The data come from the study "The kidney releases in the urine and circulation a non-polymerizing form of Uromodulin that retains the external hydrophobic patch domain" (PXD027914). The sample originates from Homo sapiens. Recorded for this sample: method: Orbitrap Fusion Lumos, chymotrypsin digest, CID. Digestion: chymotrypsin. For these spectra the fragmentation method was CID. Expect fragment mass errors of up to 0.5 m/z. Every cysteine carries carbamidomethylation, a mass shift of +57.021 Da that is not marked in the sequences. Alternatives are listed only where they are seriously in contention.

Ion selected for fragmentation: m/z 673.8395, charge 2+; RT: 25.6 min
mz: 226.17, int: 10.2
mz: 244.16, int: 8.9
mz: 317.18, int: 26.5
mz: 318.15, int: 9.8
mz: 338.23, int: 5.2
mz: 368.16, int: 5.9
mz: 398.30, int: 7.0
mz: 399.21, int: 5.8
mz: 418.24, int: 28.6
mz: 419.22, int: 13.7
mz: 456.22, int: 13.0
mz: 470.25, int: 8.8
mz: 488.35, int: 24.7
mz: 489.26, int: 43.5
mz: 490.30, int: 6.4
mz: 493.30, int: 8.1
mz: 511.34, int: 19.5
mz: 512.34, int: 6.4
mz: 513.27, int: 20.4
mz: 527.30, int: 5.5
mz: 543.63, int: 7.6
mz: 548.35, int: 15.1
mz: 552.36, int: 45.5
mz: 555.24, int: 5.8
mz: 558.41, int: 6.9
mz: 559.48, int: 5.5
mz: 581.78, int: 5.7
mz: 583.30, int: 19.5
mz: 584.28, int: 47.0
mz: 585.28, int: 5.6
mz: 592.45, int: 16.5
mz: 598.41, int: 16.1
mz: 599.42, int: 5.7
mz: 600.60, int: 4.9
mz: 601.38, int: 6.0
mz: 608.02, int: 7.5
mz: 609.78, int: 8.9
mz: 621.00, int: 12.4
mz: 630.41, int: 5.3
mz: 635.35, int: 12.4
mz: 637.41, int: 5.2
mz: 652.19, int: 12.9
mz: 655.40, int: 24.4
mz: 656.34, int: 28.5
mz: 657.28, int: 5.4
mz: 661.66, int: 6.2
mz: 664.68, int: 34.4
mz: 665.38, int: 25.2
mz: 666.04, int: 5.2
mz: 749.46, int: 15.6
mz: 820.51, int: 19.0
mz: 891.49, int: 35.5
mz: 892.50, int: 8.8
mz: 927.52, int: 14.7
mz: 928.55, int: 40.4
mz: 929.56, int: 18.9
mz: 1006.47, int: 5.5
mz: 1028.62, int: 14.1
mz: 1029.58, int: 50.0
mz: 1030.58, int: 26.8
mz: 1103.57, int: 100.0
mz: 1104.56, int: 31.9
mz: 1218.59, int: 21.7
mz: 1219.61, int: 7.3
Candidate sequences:
#1 KDPDAANSPIRY [high]
Mods: none | Elemental formula: C58H91N17O20 | Calculated monoisotopic mass: 1345.6626 Da | Share of listed intensity explained: 41% | Protein: Cadherin-11 (CDH11, P55287) | Residues: 408-419 | Neutral mass: 1345.664 Da
Peak labels: 226.17 = b2-H2O; 244.16 = b2; 338.23 = y2; 456.22 = b4; 527.30 = b5; 548.35 = y4; 552.36 = y10 2+; 583.30 = b11 2+; 598.41 = b6; 599.42 = b6 M+1; 609.78 = y11 2+; 635.35 = y5; 664.68 = parent-H2O 2+; 749.46 = y6; 820.51 = y7; 891.49 = y8; 892.50 = y8 M+1; 1006.47 = y9; 1103.57 = y10; 1104.56 = y10 M+1; 1218.59 = y11; 1219.61 = y11 M+1